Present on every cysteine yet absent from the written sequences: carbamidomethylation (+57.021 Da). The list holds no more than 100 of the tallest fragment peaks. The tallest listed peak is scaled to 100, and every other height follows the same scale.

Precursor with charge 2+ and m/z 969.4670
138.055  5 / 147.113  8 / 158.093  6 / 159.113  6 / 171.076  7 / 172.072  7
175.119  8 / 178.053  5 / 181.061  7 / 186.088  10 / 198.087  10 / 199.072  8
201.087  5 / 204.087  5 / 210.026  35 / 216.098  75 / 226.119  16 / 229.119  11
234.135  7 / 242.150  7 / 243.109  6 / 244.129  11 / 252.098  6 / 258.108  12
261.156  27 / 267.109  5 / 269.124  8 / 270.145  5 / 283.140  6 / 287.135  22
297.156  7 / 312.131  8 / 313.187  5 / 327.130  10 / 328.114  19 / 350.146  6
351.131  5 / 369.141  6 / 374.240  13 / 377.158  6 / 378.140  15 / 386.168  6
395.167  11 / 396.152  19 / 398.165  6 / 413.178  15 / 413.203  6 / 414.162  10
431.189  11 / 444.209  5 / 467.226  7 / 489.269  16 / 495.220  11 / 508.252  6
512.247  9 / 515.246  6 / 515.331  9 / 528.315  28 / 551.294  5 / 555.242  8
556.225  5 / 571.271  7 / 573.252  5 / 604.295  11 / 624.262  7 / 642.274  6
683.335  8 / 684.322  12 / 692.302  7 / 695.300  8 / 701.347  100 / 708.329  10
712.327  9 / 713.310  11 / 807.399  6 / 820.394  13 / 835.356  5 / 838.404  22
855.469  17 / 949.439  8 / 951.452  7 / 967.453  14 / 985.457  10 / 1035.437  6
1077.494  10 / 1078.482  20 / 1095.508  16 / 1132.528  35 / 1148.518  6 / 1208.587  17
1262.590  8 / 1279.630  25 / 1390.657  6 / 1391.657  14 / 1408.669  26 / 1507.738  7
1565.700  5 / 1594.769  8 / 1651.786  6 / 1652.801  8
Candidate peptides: no reliable match
Observed mass: 1936.919 Da

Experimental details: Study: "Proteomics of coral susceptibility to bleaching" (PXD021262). Experimental condition: organism: Montipora capitata; material: coral tissue and skeletal matrix. Protein cleavage by trypsin. Fragmentation by HCD; spectra measured on Q Exactive.